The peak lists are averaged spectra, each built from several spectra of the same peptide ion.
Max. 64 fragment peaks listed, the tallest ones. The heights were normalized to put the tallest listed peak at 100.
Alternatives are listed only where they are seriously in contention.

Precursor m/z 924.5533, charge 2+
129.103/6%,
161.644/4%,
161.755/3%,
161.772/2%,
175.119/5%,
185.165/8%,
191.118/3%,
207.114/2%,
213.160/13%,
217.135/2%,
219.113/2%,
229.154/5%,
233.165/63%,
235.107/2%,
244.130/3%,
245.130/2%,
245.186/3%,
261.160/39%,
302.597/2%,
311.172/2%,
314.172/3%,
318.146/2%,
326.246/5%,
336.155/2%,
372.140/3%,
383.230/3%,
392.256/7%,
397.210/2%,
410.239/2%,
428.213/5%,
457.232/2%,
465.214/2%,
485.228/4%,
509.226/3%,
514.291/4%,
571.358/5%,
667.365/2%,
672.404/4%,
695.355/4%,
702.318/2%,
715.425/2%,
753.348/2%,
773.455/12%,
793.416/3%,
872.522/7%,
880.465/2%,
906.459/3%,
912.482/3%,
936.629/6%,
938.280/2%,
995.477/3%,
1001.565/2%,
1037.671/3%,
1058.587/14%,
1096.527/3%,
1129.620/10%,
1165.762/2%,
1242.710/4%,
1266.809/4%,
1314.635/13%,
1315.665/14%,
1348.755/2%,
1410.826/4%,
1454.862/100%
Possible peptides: {"SFTFVTKTPPAAVLLKK": 0.90}
Formula: C89H146N20O22
Protein: Large ribosomal subunit protein uL11 (rplK, P0A7J7)
Residues: 66-82
Taxon: Escherichia coli
Residues the ladder does not order: S1-F2, F4-V5, P9-K17
Identified fragments:
m/z 872.522: y16-NH3++
m/z 936.629: y9
m/z 129.103: y1-H2O
m/z 1266.809: y12
m/z 912.482: b8
m/z 793.416: b7-H2O
m/z 1037.671: y10
m/z 318.146: b3-H2O
m/z 465.214: b4-H2O
m/z 207.114: a2
m/z 1165.762: y11
m/z 336.155: b3
m/z 235.107: b2

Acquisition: Organism of origin: Escherichia coli. Fragmentation technique: HCD.